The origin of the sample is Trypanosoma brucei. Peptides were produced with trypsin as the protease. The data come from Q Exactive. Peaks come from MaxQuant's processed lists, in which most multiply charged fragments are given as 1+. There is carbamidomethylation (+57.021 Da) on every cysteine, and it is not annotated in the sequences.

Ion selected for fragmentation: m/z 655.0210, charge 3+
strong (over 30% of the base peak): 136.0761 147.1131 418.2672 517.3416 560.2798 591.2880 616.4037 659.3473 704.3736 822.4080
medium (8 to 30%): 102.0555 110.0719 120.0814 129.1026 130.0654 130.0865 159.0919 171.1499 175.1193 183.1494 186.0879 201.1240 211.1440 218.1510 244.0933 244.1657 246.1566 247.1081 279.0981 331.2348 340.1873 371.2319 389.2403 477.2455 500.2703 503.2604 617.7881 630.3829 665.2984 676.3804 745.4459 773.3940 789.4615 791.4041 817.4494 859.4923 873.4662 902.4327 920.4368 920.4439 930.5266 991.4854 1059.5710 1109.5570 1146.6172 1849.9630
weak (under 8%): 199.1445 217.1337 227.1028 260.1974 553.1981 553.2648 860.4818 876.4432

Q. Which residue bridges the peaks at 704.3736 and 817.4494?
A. Peak-to-peak difference 113.0758; matches leucine or isoleucine (L/I), residue mass 113.0841.

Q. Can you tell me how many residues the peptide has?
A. It contains 18 residues.

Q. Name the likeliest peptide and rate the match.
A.
1) LPELHNLSEANEVVSLAK	secure, 99%

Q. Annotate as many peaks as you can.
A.
147.1131	y1
218.1510	y2
331.2348	y3
418.2672	y4
517.3416	y5
616.4037	y6
745.4459	y7
859.4923	y8
930.5266	y9
1059.5710	y10
1849.9630	y17
211.1440	b2
340.1873	b3
704.3736	b6
817.4494	b7
773.3940	b14 2+
873.4662	b16 2+
129.1026	y1-H2O
130.0865	y1-NH3
201.1240	y2-NH3
183.1494	a2
676.3804	a6
789.4615	a7
171.1499	int VV-CO
186.0879	int AN
199.1445	int VV
227.1028	int PE
244.0933	int NE
371.2319	int VSLA
477.2455	int PELH
591.2880	int PELHN
102.0555	E immonium
110.0719	H immonium

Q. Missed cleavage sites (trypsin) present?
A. It has none.

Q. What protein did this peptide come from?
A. Ubiquitin-like 1-activating enzyme E1A (Tb09.211.3610, Q38DE8), residues 391 to 408.

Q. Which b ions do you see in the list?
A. b2, b3, b6, b7, b14 and b16.

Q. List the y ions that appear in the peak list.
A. y1, y2, y3, y4, y5, y6, y7, y8, y9, y10 and y17.